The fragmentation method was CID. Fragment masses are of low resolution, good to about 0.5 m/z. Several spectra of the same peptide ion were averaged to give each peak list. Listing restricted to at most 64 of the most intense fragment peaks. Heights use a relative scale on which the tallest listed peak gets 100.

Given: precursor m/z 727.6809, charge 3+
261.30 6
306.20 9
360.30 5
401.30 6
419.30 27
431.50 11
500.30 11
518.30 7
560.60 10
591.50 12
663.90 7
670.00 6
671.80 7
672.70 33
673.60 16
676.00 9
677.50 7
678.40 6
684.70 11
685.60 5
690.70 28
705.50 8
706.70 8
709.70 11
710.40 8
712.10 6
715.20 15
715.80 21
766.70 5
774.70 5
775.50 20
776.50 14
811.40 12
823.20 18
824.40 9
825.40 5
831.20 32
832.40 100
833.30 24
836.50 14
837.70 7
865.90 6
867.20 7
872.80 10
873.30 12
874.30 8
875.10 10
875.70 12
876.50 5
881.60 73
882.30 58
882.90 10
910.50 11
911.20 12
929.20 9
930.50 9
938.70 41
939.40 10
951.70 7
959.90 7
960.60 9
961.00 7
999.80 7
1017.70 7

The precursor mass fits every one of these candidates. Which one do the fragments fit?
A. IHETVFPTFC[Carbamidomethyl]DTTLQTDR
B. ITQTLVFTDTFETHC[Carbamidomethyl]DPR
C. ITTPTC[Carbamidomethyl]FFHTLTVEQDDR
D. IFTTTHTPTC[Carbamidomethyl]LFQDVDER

D
b and y ions matched: 2 for A, 1 for B, 3 for C and 14 for D.

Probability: 0.95
Explained peaks: b14²⁺ = 832.40, b15²⁺ = 882.30, y11²⁺ = 690.70, y3 = 419.30, y9²⁺ = 591.50, y15²⁺ = 910.50, b16²⁺ = 939.40, b16-H2O²⁺ = 930.50, y4 = 518.30, y16²⁺ = 961.00, b2 = 261.30